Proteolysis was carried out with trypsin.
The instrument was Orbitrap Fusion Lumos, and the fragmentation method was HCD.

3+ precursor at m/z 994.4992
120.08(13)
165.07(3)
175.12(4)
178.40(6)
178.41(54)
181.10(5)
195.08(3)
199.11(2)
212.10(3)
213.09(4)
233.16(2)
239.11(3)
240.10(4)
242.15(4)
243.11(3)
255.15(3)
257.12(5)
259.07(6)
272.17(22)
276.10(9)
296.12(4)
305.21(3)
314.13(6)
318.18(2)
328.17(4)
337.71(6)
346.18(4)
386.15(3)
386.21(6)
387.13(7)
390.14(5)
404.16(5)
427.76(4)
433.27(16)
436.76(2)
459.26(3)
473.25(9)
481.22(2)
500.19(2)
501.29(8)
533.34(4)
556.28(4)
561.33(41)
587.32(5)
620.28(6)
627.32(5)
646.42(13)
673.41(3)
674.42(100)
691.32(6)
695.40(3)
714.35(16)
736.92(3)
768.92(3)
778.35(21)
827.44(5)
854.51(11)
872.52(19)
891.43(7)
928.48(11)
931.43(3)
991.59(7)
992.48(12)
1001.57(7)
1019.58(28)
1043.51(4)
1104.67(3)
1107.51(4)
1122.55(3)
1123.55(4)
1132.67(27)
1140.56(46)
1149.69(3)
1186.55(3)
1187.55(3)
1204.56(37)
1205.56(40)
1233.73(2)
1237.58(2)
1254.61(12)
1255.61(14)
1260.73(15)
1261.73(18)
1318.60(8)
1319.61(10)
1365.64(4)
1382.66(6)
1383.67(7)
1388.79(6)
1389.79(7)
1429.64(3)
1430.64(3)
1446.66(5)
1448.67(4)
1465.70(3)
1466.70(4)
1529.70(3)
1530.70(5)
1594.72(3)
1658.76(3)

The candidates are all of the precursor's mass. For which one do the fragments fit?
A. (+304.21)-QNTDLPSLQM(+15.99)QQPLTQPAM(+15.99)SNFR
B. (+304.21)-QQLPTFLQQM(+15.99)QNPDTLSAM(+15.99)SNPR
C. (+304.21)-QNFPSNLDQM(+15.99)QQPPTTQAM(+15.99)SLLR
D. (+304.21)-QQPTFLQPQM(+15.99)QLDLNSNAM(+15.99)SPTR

The answer is B. Matched b and y ions per candidate: 2 for A, 21 for B, 3 for C and 4 for D.

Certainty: 99%
Annotation:
| m/z | ion |
|---|---|
| 674.42 | b3 |
| 1140.56 | y11-CH4SO |
| 561.33 | b2 |
| 1205.56 | y11 M+1 |
| 1204.56 | y11 |
| 1019.58 | b6 |
| 1132.67 | b7 |
| 272.17 | y2 |
| 778.35 | y7 |
| 872.52 | b5 |
| 1261.73 | b8 M+1 |
| 714.35 | y7-CH4SO |
| 433.27 | b1 |
| 1260.73 | b8 |
| 1255.61 | y12-CH4SO M+1 |
| 120.08 | imm F |
| 646.42 | a3 |
| 1254.61 | y12-CH4SO |
| 992.48 | y9 |
| 928.48 | y9-CH4SO |
| 854.51 | b5-H2O |
| 1319.61 | y12 M+1 |
| 276.10 | int QM(+15.99) |
| 473.25 | y4 |
| 1318.60 | y12 |
| 1389.79 | b9 M+1 |
| 991.59 | a6 |
| 1383.67 | y13-CH4SO M+1 |
| 1001.57 | b6-H2O |
| 891.43 | y8 |
| 691.32 | y6 |
| 1388.79 | b9 |
| 386.21 | y3 |
| 620.28 | y5 |
| 314.13 | int PDT |
| 1382.66 | y13-CH4SO |
| 627.32 | y6-CH4SO |
| 390.14 | int M(+15.99)QN |
| 181.10 | int PT-H2O |
| 827.44 | y8-CH4SO |
| 587.32 | int PTFLQ |
| 404.16 | int QQM(+15.99) |
| 1530.70 | y14-CH4SO M+1 |
| 1446.66 | y13 |
| 257.12 | int QQ |
| 556.28 | y5-CH4SO |
| 328.17 | int PTF-H2O |
| 1107.51 | y10 |
| 1043.51 | y10-CH4SO |
| 213.09 | int PD |
| 533.34 | a2 |
| 242.15 | int QL |
| 296.12 | int PDT-H2O |
| 346.18 | int PTF |
| 175.12 | y1 |
| 459.26 | int LPTF |
| 255.15 | y2-NH3 |
| 1187.55 | y11-H2O M+1 |
| 1104.67 | a7 |
| 305.21 | cleaved tag |
| 1529.70 | y14-CH4SO |
| 212.10 | int NP |
| 243.11 | int QN |
| 1430.64 | y13-NH3 M+1 |
| 1429.64 | y13-NH3 |
| 1186.55 | y11-H2O |
| 199.11 | int PT |